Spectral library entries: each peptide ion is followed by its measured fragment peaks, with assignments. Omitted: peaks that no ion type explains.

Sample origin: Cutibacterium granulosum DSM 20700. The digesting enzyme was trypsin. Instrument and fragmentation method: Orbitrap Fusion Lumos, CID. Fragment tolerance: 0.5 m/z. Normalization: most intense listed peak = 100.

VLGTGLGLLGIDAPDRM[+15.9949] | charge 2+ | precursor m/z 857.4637
437.24(7) y3|523.36(25) b6-H2O|534.33(44) y4|535.23(21) y4 13C|541.29(8) b6|
580.39(10) b7-H2O|605.32(37) y5|606.30(10) y5 13C|711.43(15) b8|720.39(41) y6|
721.40(20) y6 13C|751.41(7) y15^2+|806.57(44) b9-H2O|807.61(18) b9-H2O 13C|824.56(22) b9|
825.62(14) b9 13C|833.49(10) y7|848.64(29) p-H2O^2+|863.62(7) b10-H2O|873.49(6) y8-NH3|
890.45(100) y8|891.45(37) y8 13C|994.63(18) b11|1003.61(44) y9|1004.45(17) y9 13C|
1109.80(19) b12|1110.75(8) b12 13C|1173.65(25) y11|1180.79(12) b13|1181.80(10) b13 13C|
1343.85(7) y13
Match confidence: 99%

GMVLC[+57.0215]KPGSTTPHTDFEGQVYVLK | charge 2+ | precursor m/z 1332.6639
522.31(16) y4|561.28(14) b5|689.42(12) b6|806.50(18) y7|807.60(10) y7 13C|
843.49(6) b8|917.54(15) y8-H2O|1031.57(8) b10|1052.85(8) y19^2+|1082.62(32) y9|
1083.75(26) y9 13C|1114.65(8) b11-H2O|1115.75(6) b11-H2O 13C|1132.63(29) b11|1133.53(12) b11 13C|
1197.82(7) y10|1298.78(9) y11|1366.89(7) b13|1467.86(10) b14|1515.84(7) y13-NH3|
1532.86(45) y13|1533.87(40) y13 13C|1564.83(8) b15-H2O|1582.84(28) b15|1583.80(28) b15 13C|
1633.91(21) y14|1634.90(10) y14 13C|1717.96(9) y15-NH3|1729.99(6) b16|1831.00(8) a17|
1858.90(12) b17|1859.95(13) b17 13C|1976.07(71) y18|1977.08(100) y18 13C
Match confidence: 99%

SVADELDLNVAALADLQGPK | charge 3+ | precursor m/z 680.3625
301.16(55) y3|429.21(27) y4|502.22(15) b5|529.18(23) b10^2+|564.52(24) b11^2+|
599.97(53) b12^2+|615.34(14) b6|656.54(42) b13^2+|657.41(91) y6|658.39(21) y6 13C|
692.13(29) b14^2+|711.40(15) y7-NH3|728.44(100) y7|729.46(42) y7 13C|841.43(37) y8|
842.59(22) y8 13C|869.85(24) b17^2+|912.60(34) y9|913.60(22) y9 13C|927.02(21) y18^2+|
957.63(28) b9|983.41(25) y10|1056.74(25) b10|1127.71(13) b11|1198.77(39) b12|
1199.68(20) b12 13C
Match confidence: 99%